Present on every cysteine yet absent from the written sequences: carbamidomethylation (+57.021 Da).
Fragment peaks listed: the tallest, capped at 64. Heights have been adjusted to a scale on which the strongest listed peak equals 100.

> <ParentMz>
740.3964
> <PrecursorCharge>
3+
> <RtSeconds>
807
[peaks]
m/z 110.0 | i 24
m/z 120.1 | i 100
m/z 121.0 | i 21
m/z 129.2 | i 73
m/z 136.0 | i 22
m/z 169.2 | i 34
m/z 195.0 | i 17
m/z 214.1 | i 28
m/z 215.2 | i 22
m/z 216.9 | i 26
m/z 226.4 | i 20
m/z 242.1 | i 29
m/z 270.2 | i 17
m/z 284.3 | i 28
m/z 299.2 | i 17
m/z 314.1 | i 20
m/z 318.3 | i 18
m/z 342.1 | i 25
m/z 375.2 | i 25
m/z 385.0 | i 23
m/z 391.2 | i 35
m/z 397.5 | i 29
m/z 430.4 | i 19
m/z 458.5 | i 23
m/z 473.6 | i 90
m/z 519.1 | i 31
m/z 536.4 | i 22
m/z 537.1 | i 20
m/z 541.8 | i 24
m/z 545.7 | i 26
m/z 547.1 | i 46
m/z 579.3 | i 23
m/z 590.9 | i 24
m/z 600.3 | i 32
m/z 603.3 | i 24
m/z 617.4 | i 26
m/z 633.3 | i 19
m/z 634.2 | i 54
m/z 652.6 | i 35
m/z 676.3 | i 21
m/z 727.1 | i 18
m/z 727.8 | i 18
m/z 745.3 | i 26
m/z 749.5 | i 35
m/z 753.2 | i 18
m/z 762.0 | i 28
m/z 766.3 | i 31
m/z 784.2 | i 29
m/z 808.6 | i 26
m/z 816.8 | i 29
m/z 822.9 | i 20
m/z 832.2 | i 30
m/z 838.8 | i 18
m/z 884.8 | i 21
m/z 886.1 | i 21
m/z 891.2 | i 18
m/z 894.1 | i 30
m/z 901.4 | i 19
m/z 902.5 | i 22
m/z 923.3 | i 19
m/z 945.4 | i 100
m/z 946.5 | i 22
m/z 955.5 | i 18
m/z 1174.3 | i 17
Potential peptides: {"MKDLSLGGVLLFPVDDKESR": "high, 99%"}
Precursor error: +0.3 ppm | Share of listed intensity explained: 36% | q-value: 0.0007 | Measured neutral mass: 2218.167 Da | Residues whose order the peaks leave open: M1-D3, L4-S5, G8-V9, L11-F12, P13-V14, E18-R20
What each peak is: imm F = 120.1; b2-H2O = 242.1; b3 = 375.2; y3 = 391.2; y12 3+ or y8 2+ = 473.6; y4 = 519.1; y10 2+ = 603.3; y5 = 634.2; b7 = 745.3; y6 = 749.5; y14 2+ = 766.3; y15 2+ = 822.9; b9 = 901.4; y17 2+ = 923.3; y8 = 945.4; y8 iso1 = 946.5

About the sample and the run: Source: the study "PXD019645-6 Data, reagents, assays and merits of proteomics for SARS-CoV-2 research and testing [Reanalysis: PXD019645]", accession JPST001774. Digestion protease: trypsin. Measured on Orbitrap Fusion Lumos. MS2 resolution: low (0.5 m/z tolerance).